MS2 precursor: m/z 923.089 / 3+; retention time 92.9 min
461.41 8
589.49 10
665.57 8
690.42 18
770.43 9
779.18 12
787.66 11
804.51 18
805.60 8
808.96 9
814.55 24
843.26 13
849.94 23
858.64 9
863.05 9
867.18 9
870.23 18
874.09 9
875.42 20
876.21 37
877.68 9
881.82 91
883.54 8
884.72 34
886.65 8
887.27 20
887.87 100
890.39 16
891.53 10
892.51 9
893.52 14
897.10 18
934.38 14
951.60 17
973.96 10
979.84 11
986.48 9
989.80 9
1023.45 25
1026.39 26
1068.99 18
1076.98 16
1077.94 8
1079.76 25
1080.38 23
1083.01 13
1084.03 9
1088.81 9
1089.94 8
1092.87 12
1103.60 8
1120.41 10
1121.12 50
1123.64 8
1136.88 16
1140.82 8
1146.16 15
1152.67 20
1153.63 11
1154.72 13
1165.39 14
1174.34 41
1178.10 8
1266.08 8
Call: GYSLGNW(diox)VC(cam)AAKFESNFNTQATNR, very likely
Mods: dioxidation on W7 and carbamidomethylation on C9
Chemical formula: C119H175N35O40S
Calculated mass: 2766.2456 Da
Source protein: Lysozyme C (LYZ, P00698)
Position in protein: 40-63
Species: Gallus gallus
Ions assigned: y4 (461.41); y5 (589.49); y6 (690.42); y13^2 (779.18); y7 (804.51); y7 iso1 (805.60); y14^2 (814.55); y15^2 or y22^3 (849.94); y8 (951.60); y17^2 (979.84); y18^2 (1088.81); y10 (1152.67); y10 iso1 (1153.63); y20^2 (1174.34)

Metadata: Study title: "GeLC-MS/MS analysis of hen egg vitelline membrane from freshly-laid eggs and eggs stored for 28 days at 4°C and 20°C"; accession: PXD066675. organism=Gallus gallus. Conditions of this sample: strain: Lohmann Tradition laying hens; material: egg vitelline membrane; time: 28 days storage; treatment: storage at 4 °C. Digest: trypsin. Instrument of acquisition: LTQ Orbitrap Velos. Low-resolution MS/MS; allow 0.5 m/z on fragment masses.